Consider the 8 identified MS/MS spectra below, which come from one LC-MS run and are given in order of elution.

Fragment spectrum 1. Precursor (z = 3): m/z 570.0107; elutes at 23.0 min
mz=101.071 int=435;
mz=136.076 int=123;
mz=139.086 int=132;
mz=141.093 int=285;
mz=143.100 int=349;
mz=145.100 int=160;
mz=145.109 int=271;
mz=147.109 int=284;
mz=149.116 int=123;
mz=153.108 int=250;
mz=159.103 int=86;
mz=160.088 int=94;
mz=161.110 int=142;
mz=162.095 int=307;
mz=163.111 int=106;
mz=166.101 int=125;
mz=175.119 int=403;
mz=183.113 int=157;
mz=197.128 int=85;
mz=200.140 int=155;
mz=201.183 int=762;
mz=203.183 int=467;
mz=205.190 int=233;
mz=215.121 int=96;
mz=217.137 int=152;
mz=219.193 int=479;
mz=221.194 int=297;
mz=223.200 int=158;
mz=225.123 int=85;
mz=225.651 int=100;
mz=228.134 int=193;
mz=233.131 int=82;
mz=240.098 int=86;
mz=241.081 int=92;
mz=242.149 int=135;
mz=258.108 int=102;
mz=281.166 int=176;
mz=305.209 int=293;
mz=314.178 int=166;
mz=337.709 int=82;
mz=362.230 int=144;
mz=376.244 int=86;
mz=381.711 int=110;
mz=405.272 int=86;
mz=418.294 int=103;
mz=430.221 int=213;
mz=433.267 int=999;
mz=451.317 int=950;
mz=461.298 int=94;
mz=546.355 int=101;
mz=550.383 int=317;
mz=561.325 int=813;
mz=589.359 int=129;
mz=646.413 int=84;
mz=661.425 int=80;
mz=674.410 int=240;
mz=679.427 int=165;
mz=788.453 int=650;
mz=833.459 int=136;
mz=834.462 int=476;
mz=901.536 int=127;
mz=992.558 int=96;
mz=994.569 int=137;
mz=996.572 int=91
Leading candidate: [iTRAQ8plex]-QQLNIQEVK[iTRAQ8plex]
Assignment confidence: 99%
Modifications: an iTRAQ 8-plex tag on the N-terminus and an iTRAQ 8-plex tag on K9
Species: Microcystis aeruginosa
Identified fragments: 451.317 y(1) | 550.383 y(2) | 679.427 y(3) | 433.267 b(1) | 561.325 b(2) | 674.410 b(3) | 788.453 b(4) | 901.536 b(5) | 405.272 a(1) | 646.413 a(3) | 101.071 imm(Q) | 305.209 intact tag

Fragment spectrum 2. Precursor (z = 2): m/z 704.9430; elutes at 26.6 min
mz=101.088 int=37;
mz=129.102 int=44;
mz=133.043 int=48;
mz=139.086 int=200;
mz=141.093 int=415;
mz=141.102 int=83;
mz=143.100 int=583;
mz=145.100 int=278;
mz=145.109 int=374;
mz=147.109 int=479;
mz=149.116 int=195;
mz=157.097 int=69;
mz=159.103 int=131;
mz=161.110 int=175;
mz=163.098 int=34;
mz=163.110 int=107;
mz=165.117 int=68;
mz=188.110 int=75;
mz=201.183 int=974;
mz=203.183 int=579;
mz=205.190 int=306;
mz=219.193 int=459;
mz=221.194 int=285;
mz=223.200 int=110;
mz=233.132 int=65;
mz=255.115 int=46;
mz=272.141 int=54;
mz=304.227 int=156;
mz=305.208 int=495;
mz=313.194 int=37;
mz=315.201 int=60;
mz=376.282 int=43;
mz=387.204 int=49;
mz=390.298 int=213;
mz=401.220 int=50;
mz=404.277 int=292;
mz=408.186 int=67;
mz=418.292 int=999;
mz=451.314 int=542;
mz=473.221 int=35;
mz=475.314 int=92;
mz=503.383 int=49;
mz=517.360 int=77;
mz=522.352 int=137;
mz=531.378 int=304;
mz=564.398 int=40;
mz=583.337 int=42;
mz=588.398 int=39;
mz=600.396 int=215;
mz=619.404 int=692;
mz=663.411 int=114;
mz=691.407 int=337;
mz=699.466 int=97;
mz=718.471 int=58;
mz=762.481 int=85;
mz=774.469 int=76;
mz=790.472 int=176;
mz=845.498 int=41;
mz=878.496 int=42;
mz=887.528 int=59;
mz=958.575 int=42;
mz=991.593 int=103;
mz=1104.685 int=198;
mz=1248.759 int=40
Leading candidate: [iTRAQ8plex]-ILC[Carbamidomethyl]VPAK[iTRAQ8plex]
Assignment confidence: 99%
Modifications: an iTRAQ 8-plex tag on the N-terminus, carbamidomethylation on C3 and an iTRAQ 8-plex tag on K7
Species: Microcystis aeruginosa
Identified fragments: 451.314 y(1) | 522.352 y(2) | 619.404 y(3) | 718.471 y(4) | 878.496 y(5) | 991.593 y(6) | 418.292 b(1) | 531.378 b(2) | 691.407 b(3) | 790.472 b(4) | 887.528 b(5) | 390.298 a(1) | 503.383 a(2) | 663.411 a(3) | 762.481 a(4) | 133.043 imm(C(cam)) | 305.208 intact tag

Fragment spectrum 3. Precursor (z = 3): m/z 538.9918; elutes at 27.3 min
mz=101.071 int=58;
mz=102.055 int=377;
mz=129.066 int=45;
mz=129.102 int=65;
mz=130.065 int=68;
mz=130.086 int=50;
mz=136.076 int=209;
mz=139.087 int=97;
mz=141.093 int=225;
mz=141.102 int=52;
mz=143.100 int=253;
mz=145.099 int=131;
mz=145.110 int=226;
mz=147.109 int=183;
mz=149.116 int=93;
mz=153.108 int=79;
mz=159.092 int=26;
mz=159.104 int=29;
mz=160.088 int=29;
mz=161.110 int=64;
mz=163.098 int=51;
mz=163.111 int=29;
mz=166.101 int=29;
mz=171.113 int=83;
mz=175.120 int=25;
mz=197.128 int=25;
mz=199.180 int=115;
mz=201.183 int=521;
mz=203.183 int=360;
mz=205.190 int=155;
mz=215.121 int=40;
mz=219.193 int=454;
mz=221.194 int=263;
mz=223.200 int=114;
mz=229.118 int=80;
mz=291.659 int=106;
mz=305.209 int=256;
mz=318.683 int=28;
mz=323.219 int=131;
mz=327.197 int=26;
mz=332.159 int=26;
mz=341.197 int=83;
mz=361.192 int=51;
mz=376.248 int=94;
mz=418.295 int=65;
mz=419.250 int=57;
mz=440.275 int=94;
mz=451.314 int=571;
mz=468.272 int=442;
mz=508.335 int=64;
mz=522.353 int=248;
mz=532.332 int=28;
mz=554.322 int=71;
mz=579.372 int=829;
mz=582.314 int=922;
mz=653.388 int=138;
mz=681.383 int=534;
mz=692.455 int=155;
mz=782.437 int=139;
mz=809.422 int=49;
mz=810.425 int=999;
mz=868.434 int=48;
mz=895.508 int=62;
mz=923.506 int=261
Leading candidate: [iTRAQ8plex]-YNVELIGAK[iTRAQ8plex]
Assignment confidence: 99%
Modifications: an iTRAQ 8-plex tag on the N-terminus and an iTRAQ 8-plex tag on K9
Species: Microcystis aeruginosa
Identified fragments: 451.314 y(1) | 522.353 y(2) | 579.372 y(3) | 692.455 y(4) | 468.272 b(1) | 582.314 b(2) | 681.383 b(3) | 810.425 b(4) | 923.506 b(5) | 440.275 a(1) | 554.322 a(2) | 653.388 a(3) | 895.508 a(5) | 101.071 internal GA-CO | 129.066 internal GA | 171.113 internal IG | 229.118 internal VE | 102.055 imm(E) | 136.076 imm(Y) | 305.209 intact tag

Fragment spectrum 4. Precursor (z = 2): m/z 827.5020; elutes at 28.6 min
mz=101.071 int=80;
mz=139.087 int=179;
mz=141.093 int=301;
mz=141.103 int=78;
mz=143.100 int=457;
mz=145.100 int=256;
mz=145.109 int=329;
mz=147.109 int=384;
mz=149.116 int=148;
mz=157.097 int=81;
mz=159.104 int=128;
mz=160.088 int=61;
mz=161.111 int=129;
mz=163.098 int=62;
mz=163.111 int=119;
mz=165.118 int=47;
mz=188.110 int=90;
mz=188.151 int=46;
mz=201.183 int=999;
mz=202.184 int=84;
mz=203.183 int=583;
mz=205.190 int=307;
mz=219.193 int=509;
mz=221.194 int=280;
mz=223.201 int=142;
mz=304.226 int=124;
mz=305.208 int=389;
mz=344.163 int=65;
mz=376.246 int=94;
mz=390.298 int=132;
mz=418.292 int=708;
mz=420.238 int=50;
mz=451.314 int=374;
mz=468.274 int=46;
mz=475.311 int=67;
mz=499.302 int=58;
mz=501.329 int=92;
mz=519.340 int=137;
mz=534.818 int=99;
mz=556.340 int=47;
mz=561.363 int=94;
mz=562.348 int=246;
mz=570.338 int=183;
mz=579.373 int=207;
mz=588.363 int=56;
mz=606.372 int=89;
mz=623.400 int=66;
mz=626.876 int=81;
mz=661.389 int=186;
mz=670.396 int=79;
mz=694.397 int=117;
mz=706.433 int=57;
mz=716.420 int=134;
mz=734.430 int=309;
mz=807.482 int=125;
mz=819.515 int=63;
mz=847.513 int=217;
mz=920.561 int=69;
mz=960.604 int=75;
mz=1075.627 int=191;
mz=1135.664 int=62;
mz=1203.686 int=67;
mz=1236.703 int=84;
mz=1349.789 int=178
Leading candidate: [iTRAQ8plex]-LTSQILDQK[iTRAQ8plex]
Assignment confidence: 99%
Modifications: an iTRAQ 8-plex tag on the N-terminus and an iTRAQ 8-plex tag on K9
Species: Microcystis aeruginosa
Identified fragments: 451.314 y(1) | 579.373 y(2) | 694.397 y(3) | 807.482 y(4) | 920.561 y(5) | 1135.664 y(7) | 1236.703 y(8) | 418.292 b(1) | 519.340 b(2) | 606.372 b(3) | 734.430 b(4) | 847.513 b(5) | 960.604 b(6) | 1075.627 b(7) | 1203.686 b(8) | 561.363 y(2)-H2O | 562.348 y(2)-NH3 | 501.329 b(2)-H2O | 588.363 b(3)-H2O | 716.420 b(4)-H2O | 390.298 a(1) | 706.433 a(4) | 819.515 a(5) | 101.071 imm(Q) | 305.208 intact tag

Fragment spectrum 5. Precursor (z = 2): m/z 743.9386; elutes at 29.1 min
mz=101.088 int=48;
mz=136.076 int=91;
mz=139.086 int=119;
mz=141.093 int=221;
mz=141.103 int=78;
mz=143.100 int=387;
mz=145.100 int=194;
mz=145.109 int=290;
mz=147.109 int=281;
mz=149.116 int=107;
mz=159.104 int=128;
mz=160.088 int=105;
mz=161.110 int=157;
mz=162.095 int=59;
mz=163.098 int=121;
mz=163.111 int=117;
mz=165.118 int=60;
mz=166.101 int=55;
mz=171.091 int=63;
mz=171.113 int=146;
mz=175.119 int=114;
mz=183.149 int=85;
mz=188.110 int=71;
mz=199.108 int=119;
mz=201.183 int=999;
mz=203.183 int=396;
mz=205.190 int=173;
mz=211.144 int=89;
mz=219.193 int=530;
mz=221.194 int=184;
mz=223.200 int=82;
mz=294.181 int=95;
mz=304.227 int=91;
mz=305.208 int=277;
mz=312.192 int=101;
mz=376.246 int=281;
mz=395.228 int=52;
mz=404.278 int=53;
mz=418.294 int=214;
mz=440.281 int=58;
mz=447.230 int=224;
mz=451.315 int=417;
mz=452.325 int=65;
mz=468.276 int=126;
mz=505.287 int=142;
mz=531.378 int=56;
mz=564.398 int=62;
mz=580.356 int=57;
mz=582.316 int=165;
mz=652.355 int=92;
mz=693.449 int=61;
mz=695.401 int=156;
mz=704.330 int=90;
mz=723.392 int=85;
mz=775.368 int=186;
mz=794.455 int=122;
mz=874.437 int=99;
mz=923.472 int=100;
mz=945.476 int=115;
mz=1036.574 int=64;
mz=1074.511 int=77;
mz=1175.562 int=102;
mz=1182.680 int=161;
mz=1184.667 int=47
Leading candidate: [iTRAQ8plex]-AEFAAEIK[iTRAQ8plex]
Assignment confidence: 90%
Modifications: an iTRAQ 8-plex tag on the N-terminus and an iTRAQ 8-plex tag on K8
Species: Microcystis aeruginosa
Identified fragments: 451.315 y(1) | 564.398 y(2) | 376.246 b(1) | 505.287 b(2) | 652.355 b(3) | 723.392 b(4) | 923.472 b(6) | 695.401 a(4) | 305.208 intact tag

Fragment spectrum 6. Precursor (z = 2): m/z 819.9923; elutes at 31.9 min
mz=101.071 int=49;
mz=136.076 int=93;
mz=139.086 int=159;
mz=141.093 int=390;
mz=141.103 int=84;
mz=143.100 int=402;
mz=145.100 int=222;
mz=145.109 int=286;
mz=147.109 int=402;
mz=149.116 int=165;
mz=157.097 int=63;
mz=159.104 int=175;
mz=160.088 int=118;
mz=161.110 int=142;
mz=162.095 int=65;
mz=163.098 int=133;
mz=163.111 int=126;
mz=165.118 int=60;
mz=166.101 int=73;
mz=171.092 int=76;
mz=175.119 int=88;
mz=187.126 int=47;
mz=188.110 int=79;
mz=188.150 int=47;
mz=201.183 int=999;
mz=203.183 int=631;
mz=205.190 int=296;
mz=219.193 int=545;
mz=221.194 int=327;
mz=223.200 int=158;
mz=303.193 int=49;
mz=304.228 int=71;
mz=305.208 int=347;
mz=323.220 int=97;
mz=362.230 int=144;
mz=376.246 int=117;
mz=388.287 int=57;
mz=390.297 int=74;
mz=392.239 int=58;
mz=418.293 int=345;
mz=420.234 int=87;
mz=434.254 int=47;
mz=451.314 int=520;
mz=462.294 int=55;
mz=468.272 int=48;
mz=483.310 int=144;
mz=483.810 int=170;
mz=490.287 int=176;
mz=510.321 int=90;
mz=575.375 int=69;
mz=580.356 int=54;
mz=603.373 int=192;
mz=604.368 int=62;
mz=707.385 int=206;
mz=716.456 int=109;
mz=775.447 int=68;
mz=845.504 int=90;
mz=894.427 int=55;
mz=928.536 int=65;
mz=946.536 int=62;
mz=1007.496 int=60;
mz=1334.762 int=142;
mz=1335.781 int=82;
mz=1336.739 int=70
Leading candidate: [iTRAQ8plex]-GQLIETLEK[iTRAQ8plex]
Assignment confidence: 90%
Modifications: an iTRAQ 8-plex tag on the N-terminus and an iTRAQ 8-plex tag on K9
Species: Microcystis aeruginosa
Identified fragments: 451.314 y(1) | 580.356 y(2) | 362.230 b(1) | 490.287 b(2) | 603.373 b(3) | 716.456 b(4) | 845.504 b(5) | 946.536 b(6) | 928.536 b(6)-H2O | 462.294 a(2) | 575.375 a(3) | 101.071 imm(Q) | 305.208 intact tag

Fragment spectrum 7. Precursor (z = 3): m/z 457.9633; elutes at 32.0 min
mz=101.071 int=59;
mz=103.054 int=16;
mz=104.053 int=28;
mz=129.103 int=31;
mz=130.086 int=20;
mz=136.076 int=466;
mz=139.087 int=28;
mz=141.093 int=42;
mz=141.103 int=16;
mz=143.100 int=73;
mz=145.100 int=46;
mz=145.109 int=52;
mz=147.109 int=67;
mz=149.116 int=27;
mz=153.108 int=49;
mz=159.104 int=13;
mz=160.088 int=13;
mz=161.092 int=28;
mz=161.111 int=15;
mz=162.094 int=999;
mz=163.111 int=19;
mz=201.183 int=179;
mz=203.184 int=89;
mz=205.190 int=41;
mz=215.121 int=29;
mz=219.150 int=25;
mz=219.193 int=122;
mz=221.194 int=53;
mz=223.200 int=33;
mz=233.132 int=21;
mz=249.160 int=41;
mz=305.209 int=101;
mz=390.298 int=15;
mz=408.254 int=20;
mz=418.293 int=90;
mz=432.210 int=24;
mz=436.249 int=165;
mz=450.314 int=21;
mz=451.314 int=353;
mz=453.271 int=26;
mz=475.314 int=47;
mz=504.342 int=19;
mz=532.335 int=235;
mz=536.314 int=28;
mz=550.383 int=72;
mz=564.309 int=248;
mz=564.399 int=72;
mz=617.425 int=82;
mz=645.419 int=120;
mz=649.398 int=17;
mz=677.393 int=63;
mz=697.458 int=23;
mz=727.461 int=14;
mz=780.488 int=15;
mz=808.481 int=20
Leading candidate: [iTRAQ8plex]-LGGLYLK[iTRAQ8plex]
Assignment confidence: 99%
Modifications: an iTRAQ 8-plex tag on the N-terminus and an iTRAQ 8-plex tag on K7
Species: Microcystis aeruginosa
Identified fragments: 451.314 y(1) | 564.399 y(2) | 727.461 y(3) | 418.293 b(1) | 475.314 b(2) | 532.335 b(3) | 645.419 b(4) | 808.481 b(5) | 390.298 a(1) | 504.342 a(3) | 617.425 a(4) | 780.488 a(5) | 136.076 imm(Y) | 305.209 intact tag

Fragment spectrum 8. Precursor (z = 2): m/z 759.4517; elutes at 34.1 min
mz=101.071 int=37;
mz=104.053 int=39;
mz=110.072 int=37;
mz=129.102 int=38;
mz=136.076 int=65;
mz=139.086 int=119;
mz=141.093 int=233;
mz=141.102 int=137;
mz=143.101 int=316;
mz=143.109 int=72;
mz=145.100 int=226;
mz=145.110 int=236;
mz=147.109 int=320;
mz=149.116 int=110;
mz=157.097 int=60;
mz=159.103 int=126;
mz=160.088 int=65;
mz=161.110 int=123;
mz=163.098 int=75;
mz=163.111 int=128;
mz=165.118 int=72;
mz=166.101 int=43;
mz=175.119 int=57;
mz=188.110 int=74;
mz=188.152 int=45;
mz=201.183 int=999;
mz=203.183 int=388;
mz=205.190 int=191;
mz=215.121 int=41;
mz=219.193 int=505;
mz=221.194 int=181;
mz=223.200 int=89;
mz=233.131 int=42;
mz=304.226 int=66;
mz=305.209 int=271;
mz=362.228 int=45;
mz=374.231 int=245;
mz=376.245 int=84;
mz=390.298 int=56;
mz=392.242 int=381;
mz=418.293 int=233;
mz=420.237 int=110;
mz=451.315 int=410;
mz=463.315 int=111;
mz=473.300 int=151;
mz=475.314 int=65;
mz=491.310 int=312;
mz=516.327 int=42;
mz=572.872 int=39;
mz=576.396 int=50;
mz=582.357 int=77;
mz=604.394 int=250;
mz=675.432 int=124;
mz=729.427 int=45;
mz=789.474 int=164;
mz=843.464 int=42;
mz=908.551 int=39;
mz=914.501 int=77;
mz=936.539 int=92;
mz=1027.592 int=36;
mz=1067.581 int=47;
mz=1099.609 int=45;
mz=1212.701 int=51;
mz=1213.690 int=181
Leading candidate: [iTRAQ8plex]-SVIANFMK[iTRAQ8plex]
Assignment confidence: 99%
Modifications: an iTRAQ 8-plex tag on the N-terminus and an iTRAQ 8-plex tag on K8
Species: Microcystis aeruginosa
Identified fragments: 451.315 y(1) | 582.357 y(2) | 729.427 y(3) | 843.464 y(4) | 914.501 y(5) | 1027.592 y(6) | 392.242 b(1) | 491.310 b(2) | 604.394 b(3) | 675.432 b(4) | 789.474 b(5) | 936.539 b(6) | 1067.581 b(7) | 473.300 b(2)-H2O | 463.315 a(2) | 576.396 a(3) | 908.551 a(6) | 104.053 imm(M) | 305.209 intact tag

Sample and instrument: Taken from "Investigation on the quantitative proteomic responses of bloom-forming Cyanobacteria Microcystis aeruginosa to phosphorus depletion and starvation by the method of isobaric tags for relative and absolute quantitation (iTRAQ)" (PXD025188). Source organism: Microcystis aeruginosa. Digestion protease: trypsin. MS2 spectra: HCD, acquired on Q Exactive HF.